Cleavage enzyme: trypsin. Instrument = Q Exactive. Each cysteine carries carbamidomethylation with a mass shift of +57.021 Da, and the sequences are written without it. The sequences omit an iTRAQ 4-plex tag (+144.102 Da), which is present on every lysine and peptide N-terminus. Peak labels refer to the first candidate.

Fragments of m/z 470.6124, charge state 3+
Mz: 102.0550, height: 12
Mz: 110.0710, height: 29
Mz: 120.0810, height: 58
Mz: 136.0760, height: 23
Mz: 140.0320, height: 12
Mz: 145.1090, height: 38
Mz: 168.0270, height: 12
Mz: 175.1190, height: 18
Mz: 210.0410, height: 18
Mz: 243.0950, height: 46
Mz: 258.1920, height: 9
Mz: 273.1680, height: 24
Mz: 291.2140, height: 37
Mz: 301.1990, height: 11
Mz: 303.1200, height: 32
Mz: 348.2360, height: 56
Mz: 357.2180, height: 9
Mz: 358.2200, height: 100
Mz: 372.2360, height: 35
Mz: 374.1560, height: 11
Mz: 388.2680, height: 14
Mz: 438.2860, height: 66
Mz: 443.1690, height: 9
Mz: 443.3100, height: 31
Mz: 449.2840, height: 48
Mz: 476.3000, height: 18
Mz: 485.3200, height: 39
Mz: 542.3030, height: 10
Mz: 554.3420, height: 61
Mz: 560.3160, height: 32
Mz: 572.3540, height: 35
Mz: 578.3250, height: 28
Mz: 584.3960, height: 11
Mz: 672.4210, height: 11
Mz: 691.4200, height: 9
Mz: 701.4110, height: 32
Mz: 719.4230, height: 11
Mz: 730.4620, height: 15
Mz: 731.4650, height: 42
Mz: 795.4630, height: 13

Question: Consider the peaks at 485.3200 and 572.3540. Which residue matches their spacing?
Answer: The peaks are 87.0340 apart, matching serine (S) with residue mass 87.0320.

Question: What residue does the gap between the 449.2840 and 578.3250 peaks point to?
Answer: The residue mass of glutamate (E) is 129.0426, which matches the gap of 129.0410.

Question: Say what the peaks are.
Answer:
291.2140	y1+ +K
348.2360	y2+ +G
449.2840	y3+ +T
578.3250	y4+ +E
273.1680	b1+ +Q
372.2360	b2+ +V
485.3200	b3+ +L
572.3540	b4+ +S
719.4230	b5+ +F
560.3160	y4-H2O+
554.3420	b4-H2O+
701.4110	b5-H2O+
102.0550	E immonium
120.0810	F immonium
145.1090	cleaved tag

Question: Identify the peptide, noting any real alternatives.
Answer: QVLSFIETGK [confident]

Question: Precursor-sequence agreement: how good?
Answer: Compared with the calculated m/z (470.6129), the error amounts to -1.1 ppm.

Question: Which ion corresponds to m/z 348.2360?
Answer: The peak at m/z 348.2360 is the ion y2+, which here means the last 2 residues (GK), charge 1+.

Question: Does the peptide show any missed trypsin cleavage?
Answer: Count: 0.